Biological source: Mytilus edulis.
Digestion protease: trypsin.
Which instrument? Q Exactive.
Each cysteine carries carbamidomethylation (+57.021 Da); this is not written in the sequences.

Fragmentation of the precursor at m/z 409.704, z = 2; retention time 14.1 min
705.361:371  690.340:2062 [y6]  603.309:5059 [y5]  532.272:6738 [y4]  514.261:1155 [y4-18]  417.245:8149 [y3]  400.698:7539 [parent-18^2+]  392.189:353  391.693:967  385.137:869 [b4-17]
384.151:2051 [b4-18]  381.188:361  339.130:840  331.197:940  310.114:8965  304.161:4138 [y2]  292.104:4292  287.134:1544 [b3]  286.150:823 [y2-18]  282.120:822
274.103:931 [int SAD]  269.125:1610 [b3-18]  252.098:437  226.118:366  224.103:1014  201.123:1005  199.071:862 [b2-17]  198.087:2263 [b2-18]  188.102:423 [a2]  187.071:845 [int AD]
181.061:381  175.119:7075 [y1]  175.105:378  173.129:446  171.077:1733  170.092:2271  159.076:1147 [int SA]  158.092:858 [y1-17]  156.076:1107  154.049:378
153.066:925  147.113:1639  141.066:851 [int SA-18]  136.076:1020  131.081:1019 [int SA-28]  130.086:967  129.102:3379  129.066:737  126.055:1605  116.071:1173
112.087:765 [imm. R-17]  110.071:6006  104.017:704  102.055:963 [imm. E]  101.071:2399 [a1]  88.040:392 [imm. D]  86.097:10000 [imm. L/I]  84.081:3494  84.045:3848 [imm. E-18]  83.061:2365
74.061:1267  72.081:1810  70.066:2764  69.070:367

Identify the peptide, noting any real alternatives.
QSADIER
Estimated confidence: very strong, 99%
Runners-up: none in contention